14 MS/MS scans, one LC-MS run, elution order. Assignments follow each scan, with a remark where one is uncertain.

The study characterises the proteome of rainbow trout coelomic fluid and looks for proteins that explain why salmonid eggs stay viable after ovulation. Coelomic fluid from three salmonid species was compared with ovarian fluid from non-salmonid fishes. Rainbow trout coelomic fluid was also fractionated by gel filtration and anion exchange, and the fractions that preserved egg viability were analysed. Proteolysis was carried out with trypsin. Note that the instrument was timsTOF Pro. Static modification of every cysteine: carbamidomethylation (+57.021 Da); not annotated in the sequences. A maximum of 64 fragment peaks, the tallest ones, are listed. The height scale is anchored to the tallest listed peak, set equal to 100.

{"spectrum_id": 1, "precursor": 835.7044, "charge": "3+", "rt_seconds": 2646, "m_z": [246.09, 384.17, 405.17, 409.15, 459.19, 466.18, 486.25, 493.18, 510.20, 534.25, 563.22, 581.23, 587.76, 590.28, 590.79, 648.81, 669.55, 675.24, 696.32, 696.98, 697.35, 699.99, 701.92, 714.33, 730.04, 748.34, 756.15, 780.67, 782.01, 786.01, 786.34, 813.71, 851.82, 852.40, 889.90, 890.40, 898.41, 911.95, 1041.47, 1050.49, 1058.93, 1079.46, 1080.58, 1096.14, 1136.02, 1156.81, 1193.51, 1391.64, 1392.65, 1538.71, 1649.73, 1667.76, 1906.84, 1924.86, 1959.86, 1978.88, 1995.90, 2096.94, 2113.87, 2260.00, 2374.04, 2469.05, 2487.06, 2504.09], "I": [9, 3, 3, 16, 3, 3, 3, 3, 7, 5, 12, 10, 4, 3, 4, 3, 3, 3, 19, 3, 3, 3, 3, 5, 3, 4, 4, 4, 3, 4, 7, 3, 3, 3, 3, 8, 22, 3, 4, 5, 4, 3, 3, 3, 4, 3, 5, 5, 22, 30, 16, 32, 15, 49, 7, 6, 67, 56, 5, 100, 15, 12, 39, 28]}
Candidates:
* MNYTAEQEFPDLSQHNNHMAK 99%
Precursor mass error: +2.6 ppm
Matched intensity: 69%
Cleavages seen: 12 of 20
Residues the ladder does not order: P10-D11, L12-H15, H18-K21
What each peak is: 2260.00 y19, 1995.90 y17, 2096.94 y18, 1924.86 y16, 1667.76 y14, 1538.71 y13, 898.41 y15 2+, 696.32 y12 2+, 1649.73 y14-H2O, 409.15 b3, 2374.04 y20, 1906.84 y16-H2O, 563.22 b5-H2O, 581.23 b5, 246.09 b2, 510.20 b4, 1978.88 y17-NH3, 1193.51 b10-H2O, 714.33 y6, 1391.64 y12, 590.79 y10 2+ iso1, 493.18 b4-NH3, 486.25 y4, 889.90 y15-NH3 2+, 405.17 internal-QEF, 590.28 y10 2+

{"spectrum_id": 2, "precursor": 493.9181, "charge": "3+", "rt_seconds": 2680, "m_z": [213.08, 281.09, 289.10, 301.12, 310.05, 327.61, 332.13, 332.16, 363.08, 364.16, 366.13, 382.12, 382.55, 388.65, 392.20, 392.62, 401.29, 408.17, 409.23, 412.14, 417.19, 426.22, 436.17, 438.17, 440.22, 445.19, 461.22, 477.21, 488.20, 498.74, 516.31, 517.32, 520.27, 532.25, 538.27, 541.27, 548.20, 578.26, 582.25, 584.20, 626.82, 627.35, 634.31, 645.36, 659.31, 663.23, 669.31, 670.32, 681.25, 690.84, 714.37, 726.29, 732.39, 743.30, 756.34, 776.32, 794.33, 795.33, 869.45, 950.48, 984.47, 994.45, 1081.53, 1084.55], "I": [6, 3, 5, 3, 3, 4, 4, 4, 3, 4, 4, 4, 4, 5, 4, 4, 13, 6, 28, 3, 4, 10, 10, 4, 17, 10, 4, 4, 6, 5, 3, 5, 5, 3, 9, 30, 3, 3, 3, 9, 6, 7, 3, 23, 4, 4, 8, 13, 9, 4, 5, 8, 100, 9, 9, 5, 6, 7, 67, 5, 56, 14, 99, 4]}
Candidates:
* VEGLPDHSEDLIR 99%
Precursor mass error: -2.7 ppm
Matched intensity: 60%
Cleavages seen: 8 of 12
Residues the ladder does not order: E2-L4, L11-R13
What each peak is: 732.39 y6, 1081.53 y9, 869.45 y7, 984.47 y8, 541.27 y9 2+, 645.36 y5, 401.29 y3, 445.19 internal-SEDL, 426.22 y7-H2O 2+, 681.25 internal-PDHSED, 627.35 y5-H2O, 714.37 y6-H2O, 690.84 y12 2+, 532.25 y9-H2O 2+, 516.31 y4
Likely co-fragmented peptide: CQFWTSMEPHR [z=3] - 289.10 b2, 409.23 y3, 436.17 b3, 538.27 y4, 669.31 y5, 756.34 y6

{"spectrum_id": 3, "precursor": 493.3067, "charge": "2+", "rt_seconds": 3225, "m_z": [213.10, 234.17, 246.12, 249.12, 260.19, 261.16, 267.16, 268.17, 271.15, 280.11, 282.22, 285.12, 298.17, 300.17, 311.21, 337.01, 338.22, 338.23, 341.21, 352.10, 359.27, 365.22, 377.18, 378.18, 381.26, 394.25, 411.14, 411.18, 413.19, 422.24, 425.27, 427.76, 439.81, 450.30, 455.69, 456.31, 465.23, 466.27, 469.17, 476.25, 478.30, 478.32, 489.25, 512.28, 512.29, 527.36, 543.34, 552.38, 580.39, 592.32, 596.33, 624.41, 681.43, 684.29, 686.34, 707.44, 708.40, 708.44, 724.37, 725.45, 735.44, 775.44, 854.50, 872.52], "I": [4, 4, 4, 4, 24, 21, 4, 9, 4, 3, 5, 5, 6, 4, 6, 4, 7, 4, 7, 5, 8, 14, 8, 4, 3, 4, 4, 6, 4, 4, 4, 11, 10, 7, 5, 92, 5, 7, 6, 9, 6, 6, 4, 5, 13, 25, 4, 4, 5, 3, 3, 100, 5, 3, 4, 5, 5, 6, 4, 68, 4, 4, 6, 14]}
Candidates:
* LFTPAPVLK 99%
Precursor mass error: -2.0 ppm
Matched intensity: 66%
Cleavages seen: 7 of 8
Residues the ladder does not order: L8-K9
What each peak is: 624.41 y6, 456.31 y4, 725.45 y7, 527.36 y5, 260.19 y2, 261.16 b2, 872.52 y8, 365.22 internal-PAPV, 512.29 b5-H2O, 427.76 y8-H2O 2+, 268.17 internal-APV, 359.27 y3, 708.44 y7-NH3, 854.50 y8-H2O, 478.30 internal-PAPVL, 707.44 y7-H2O, 708.40 b7-H2O, 249.12 internal-FT

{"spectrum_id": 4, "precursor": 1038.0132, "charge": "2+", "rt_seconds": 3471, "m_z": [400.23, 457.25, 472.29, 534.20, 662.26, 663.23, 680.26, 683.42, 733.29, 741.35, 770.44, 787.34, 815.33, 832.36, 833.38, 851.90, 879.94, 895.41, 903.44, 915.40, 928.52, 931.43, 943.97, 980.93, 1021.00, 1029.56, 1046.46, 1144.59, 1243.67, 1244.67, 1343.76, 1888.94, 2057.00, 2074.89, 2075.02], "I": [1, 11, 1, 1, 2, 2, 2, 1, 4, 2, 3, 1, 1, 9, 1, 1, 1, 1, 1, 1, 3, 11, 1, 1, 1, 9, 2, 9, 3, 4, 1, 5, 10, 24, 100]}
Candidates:
* STQGCQAVVDTGTSLIGGPAR 99%
Precursor mass error: +0.3 ppm
Matched intensity: 76%
Cleavages seen: 13 of 20
Residues the ladder does not order: S1-T2, G4-C5, G12-T13, G18-R21
What each peak is: 2075.02 prec, 457.25 y5, 931.43 b9, 1144.59 y12, 832.36 b8, 1029.56 y11, 733.29 b7, 1244.67 y13 iso1, 928.52 y10, 770.44 y8, 1243.67 y13, 1046.46 b10, 662.26 b6, 943.97 y19 2+, 534.20 b5, 815.33 b8-NH3, 879.94 y18 2+, 903.44 a9, 400.23 y4, 683.42 y7

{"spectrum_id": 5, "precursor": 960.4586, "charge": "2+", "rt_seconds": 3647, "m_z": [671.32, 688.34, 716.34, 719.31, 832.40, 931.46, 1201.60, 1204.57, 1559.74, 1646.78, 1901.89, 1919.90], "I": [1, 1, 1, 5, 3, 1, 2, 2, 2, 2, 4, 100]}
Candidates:
* SSVSFAHSWVLPAESCR 90%
Precursor mass error: +1.6 ppm
Matched intensity: 97%
Cleavages seen: 7 of 16
Residues the ladder does not order: S1-V3, F5-A6, S8-W9, P12-R17
What each peak is: 1919.90 prec, 719.31 y6, 832.40 y7, 1646.78 y14, 1204.57 y10, 1201.60 b11, 1559.74 y13, 688.34 a7, 716.34 b7, 671.32 y11 2+, 931.46 y8

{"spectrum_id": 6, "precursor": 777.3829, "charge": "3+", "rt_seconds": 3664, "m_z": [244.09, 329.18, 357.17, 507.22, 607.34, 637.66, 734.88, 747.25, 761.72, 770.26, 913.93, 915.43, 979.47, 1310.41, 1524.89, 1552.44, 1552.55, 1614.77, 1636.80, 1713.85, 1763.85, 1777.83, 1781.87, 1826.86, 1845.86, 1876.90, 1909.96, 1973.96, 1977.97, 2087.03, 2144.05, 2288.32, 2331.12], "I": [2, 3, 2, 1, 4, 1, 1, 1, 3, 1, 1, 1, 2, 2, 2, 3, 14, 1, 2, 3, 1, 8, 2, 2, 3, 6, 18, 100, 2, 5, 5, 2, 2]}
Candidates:
* DAGLPVYM(ox)YEFQHRPSIYK 90%
Precursor mass error: +2.9 ppm
Matched intensity: 74%
Cleavages seen: 7 of 18
Residues the ladder does not order: D1-A2, M8-R14, P15-K19
What each peak is: 1973.96 y15, 1909.96 y15-CH4SO, 1777.83 y13, 1876.90 y14, 2144.05 y17, 2087.03 y16, 607.34 y5, 244.09 b3, 357.17 b4, 1614.77 y12, 507.22 internal-PVYM(ox)

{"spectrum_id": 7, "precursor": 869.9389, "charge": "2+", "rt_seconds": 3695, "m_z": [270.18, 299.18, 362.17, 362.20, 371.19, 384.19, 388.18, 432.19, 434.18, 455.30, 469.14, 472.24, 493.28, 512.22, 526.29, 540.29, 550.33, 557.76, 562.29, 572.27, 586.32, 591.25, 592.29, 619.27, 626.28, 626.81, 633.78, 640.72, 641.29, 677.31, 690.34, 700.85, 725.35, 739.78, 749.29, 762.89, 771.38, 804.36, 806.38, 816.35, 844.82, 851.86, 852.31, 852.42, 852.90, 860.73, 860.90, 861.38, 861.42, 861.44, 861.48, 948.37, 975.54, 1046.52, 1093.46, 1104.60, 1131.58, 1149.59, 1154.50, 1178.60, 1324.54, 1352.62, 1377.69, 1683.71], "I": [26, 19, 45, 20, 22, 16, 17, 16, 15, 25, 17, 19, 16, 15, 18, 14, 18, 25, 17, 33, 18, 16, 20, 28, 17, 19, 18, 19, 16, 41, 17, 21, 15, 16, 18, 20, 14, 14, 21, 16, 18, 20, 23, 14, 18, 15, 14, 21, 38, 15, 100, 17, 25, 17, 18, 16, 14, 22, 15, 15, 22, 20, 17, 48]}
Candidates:
* M(ox)TIEVSSNPDVVYLR 90%
Precursor mass error: +1.4 ppm
Matched intensity: 29%
Cleavages seen: 6 of 14
Residues the ladder does not order: M1-I3, E4-V5, P9-V11, V12-R15
What each peak is: 861.48 y7, 362.17 b3, 677.31 b6, 861.42 prec-NH3 2+, 572.27 b5-H2O, 975.54 y8, 1149.59 y10, 861.38 b8-NH3, 526.29 b5-CH4SO, 550.33 y4, 1377.69 y12, 1131.58 y10-H2O

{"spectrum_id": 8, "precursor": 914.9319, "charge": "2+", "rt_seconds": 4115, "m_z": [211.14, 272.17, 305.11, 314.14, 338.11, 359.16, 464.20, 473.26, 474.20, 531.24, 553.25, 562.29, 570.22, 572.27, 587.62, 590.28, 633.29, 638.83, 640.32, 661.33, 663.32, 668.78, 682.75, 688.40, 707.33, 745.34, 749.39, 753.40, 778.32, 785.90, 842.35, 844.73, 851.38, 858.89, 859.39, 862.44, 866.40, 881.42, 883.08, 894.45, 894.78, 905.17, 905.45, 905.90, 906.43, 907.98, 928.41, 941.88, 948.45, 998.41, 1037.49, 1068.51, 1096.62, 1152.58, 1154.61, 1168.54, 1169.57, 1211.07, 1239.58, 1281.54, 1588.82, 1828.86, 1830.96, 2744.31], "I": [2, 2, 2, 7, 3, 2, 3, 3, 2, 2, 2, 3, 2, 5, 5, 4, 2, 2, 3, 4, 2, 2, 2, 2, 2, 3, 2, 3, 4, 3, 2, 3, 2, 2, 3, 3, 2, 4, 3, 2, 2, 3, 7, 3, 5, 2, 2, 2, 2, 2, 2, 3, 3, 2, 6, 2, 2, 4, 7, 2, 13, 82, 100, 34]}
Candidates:
* LPESYATWM(ox)GEIYPR 90%
Precursor mass error: -0.5 ppm
Matched intensity: 31%
Cleavages seen: 7 of 14
Residues the ladder does not order: L1-P2, S4-Y5, T7-W8, M9-E11, I12-Y13, P14-R15
What each peak is: 1828.86 prec, 1239.58 y10, 572.27 b5-H2O, 906.43 prec-NH3 2+, 661.33 b6, 590.28 b5, 881.42 y7, 745.34 y12 2+, 1168.54 y9, 1281.54 b11, 948.45 b8, 211.14 b2, 272.17 y2

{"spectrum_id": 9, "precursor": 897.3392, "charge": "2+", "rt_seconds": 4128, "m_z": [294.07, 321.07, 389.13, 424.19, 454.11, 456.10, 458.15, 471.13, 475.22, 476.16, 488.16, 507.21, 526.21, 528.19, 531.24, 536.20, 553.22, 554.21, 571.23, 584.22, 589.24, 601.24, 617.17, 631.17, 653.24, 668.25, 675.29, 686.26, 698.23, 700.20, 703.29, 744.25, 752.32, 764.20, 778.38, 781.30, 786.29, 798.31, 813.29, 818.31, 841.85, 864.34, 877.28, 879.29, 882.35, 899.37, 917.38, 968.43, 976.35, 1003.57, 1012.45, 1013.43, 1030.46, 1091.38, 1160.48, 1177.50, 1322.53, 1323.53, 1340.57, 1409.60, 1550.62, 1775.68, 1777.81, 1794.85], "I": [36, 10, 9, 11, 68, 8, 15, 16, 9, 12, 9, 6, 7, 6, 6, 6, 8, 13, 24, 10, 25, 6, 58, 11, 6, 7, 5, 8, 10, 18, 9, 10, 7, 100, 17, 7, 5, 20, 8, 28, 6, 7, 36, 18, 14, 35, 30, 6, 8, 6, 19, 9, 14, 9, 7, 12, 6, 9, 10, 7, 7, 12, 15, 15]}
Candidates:
* GDDTSLNDVIM(ox)YCCD 99%
Precursor mass error: +2.7 ppm
Matched intensity: 71%
Cleavages seen: 10 of 14
Residues the ladder does not order: G1-T4, C14-D15
What each peak is: 764.20 y5, 454.11 y3, 617.17 y4, 294.07 y2, 877.28 y6, 899.37 b9-H2O, 917.38 b9, 818.31 b8, 589.24 b6, 571.23 b6-H2O, 1012.45 b10-H2O, 700.20 y5-CH4SO, 471.13 internal-M(ox)YC, 458.15 b5-H2O, 1030.46 b10, 476.16 b5, 1177.50 b11, 631.17 internal-M(ox)YCC, 424.19 internal-IM(ox)Y, 1340.57 b12, 584.22 internal-IM(ox)YC, 321.07 internal-CC, 389.13 b4, 1323.53 b12-NH3, 475.22 internal-DVIM(ox), 1091.38 y8, 1013.43 b10-NH3, 703.29 b7, 976.35 y7, 813.29 y6-CH4SO, 686.26 b7-NH3, 1160.48 b11-NH3, 675.29 a7

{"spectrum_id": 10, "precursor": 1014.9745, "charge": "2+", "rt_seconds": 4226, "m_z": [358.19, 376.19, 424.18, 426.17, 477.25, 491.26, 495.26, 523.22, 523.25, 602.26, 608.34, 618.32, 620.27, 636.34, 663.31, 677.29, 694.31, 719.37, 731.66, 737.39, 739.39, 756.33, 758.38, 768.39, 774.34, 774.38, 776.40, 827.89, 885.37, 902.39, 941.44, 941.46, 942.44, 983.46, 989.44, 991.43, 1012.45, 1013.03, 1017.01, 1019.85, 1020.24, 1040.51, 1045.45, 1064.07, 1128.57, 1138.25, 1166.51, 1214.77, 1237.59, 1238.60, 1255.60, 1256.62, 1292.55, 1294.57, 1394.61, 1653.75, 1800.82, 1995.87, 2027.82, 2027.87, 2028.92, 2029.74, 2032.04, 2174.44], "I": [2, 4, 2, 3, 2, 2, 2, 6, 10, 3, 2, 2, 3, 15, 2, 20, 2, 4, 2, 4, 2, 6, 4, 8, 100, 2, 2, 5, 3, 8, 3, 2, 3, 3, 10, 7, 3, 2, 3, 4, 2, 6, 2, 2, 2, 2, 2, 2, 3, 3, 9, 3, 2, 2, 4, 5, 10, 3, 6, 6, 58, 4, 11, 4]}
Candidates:
* EVFFLTGM(ox)VSQPPGTDCK 98%
Precursor mass error: +0.6 ppm
Matched intensity: 71%
Cleavages seen: 11 of 17
Residues the ladder does not order: E1-V2, G7-M8, P13-G14, T15-K18
What each peak is: 774.34 y7, 2028.92 prec, 677.29 y6, 636.34 b5, 989.44 y9, 1800.82 y16, 523.25 b4, 1255.60 b11, 902.39 y8, 523.22 y4, 1040.51 b9, 756.33 y7-H2O, 1653.75 y15, 737.39 b6, 719.37 b6-H2O, 376.19 b3, 885.37 y8-NH3, 942.44 b8 iso1, 1238.60 b11-H2O iso1, 941.44 b8, 1237.59 b11-H2O, 618.32 b5-H2O, 1292.55 y12, 776.40 b7-H2O, 608.34 a5

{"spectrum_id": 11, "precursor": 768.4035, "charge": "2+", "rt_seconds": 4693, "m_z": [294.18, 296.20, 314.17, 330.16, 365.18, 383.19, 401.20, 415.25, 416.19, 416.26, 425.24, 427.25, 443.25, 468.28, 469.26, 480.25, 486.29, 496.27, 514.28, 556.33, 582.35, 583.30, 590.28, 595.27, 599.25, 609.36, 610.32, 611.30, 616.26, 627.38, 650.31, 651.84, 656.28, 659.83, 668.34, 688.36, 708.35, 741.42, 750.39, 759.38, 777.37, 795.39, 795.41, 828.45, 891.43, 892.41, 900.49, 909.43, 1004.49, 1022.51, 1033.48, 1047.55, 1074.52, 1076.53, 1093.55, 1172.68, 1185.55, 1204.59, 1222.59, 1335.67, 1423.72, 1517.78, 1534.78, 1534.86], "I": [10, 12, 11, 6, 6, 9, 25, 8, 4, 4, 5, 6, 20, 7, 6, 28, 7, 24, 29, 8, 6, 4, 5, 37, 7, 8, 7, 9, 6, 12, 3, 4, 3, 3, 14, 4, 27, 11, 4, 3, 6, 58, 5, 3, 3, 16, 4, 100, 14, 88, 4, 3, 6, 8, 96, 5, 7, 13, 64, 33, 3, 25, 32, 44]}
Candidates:
* LSIEALNSLDGEFK 99%
Precursor mass error: +3.0 ppm
Matched intensity: 76%
Cleavages seen: 10 of 13
Residues the ladder does not order: L1-S2, G11-E12, F13-K14
What each peak is: 909.43 y8, 1093.55 y10, 1022.51 y9, 1222.59 y11, 795.39 y7, 595.27 y5, 1335.67 y12, 514.28 b5, 480.25 y4, 708.35 y6, 401.20 internal-SIEA, 496.27 b5-H2O, 443.25 b4, 892.41 y8-NH3, 668.34 y12 2+, 1004.49 y9-H2O, 1204.59 y11-H2O, 296.20 b3-H2O, 627.38 b6, 314.17 internal-IEA, 741.42 b7, 294.18 y2, 1076.53 y10-NH3, 609.36 b6-H2O, 486.29 a5, 330.16 internal-SIE, 427.25 internal-IEAL, 777.37 y7-H2O, 425.24 b4-H2O, 659.83 y12-NH3 2+, 891.43 y8-H2O, 828.45 b8

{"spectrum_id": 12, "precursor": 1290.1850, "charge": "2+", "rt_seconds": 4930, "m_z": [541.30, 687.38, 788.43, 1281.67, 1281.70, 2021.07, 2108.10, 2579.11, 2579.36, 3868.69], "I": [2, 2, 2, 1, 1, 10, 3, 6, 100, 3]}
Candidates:
* AVTSLSPPTDLNVVSNPVTGELNVR 60%
What each peak is: 2579.36 prec, 2021.07 y19, 2108.10 y20, 788.43 y7, 687.38 y6, 541.30 b6-H2O, 1281.67 prec-NH3 2+

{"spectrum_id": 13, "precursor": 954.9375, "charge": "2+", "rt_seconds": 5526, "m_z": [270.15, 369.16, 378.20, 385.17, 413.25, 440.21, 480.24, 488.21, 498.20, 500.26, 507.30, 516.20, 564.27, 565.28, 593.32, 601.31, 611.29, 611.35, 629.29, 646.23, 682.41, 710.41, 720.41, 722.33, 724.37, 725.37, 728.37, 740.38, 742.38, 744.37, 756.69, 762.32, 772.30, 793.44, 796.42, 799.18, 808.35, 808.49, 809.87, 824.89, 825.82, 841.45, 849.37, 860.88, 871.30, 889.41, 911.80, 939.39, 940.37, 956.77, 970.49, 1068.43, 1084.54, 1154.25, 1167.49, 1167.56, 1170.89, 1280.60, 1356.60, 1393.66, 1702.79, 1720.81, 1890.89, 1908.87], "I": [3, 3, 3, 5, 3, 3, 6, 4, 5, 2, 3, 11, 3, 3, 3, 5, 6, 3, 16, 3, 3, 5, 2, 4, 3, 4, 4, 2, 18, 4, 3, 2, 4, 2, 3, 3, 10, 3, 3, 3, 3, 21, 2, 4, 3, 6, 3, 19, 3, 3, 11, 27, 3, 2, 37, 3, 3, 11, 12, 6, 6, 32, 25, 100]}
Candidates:
* MGPTELLVEMEDWSGSK 99%
Precursor mass error: -2.1 ppm
Matched intensity: 69%
Cleavages seen: 10 of 16
Residues the ladder does not order: P3-E5, E11-D12, S14-K17
What each peak is: 1908.87 prec, 1167.49 y10, 1720.81 y15, 1068.43 y9, 841.45 b8, 939.39 y8, 742.38 b7, 629.29 b6, 516.20 b5, 1280.60 y11, 970.49 b9, 808.35 y7, 889.41 y16 2+, 611.29 b6-H2O, 1393.66 y12, 1702.79 y15-H2O, 498.20 b5-H2O, 488.21 a5, 378.20 y4, 564.27 y5, 724.37 b7-H2O, 369.16 b4-H2O

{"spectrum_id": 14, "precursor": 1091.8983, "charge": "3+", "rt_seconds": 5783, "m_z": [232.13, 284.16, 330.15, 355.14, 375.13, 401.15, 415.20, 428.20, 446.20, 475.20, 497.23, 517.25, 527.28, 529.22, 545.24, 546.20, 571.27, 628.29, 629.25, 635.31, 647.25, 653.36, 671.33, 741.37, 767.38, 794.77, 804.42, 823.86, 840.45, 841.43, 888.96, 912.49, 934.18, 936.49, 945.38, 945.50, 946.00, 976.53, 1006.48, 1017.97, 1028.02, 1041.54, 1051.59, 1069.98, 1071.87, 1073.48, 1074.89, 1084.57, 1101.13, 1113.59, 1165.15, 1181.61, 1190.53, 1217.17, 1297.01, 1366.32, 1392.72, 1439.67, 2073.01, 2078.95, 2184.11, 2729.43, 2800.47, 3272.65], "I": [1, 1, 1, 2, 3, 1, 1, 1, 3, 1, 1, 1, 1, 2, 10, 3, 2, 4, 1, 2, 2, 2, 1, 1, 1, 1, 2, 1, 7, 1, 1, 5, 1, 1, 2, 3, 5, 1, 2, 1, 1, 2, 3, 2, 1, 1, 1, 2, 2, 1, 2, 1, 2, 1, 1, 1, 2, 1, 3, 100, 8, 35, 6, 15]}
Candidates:
* EMNVAPDSTQVLVPGLMVATAYEVHVYALR 60%
What each peak is: 2729.43 y25, 545.24 b5, 2800.47 y26, 946.00 y17 2+ iso1, 628.29 internal-PDSTQV, 375.13 b3, 945.50 y17 2+, 529.22 internal-PDSTQ, 1392.72 y12, 936.49 y17-H2O 2+